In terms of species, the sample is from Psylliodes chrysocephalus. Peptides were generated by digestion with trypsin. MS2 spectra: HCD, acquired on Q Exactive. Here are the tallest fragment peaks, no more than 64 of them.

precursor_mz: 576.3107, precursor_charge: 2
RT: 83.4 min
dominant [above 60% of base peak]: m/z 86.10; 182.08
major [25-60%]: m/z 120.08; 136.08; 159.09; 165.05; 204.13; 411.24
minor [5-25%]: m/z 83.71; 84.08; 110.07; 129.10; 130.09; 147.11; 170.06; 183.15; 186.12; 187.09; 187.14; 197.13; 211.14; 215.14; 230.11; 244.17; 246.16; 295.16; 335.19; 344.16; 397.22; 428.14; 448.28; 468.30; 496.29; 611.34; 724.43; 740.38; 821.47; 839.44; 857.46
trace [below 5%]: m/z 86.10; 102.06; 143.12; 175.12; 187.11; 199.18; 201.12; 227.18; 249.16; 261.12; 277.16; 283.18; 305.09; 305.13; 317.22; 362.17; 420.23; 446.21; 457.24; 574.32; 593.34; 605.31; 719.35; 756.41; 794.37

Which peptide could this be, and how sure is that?
VPIWPYTLY [0.99]

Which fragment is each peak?
86.10 (immonium L/I) | 136.08 (immonium Y) | 159.09 (immonium W) | 182.08 (y(1)+) | 197.13 (b(2)+) | 277.16 (y(2)-H2O+) | 295.16 (y(2)+) | 344.16 (internal PYT-H2O) | 362.17 (internal PYT) | 397.22 (internal PIW) | 468.30 (a(4)+) | 496.29 (b(4)+) | 593.34 (b(5)+) | 756.41 (b(6)+) | 839.44 (b(7)-H2O+) | 857.46 (b(7)+)

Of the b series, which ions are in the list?
b2, b4, b5, b6 and b7.

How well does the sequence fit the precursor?
Computed m/z 576.3104, giving +0.5 ppm error.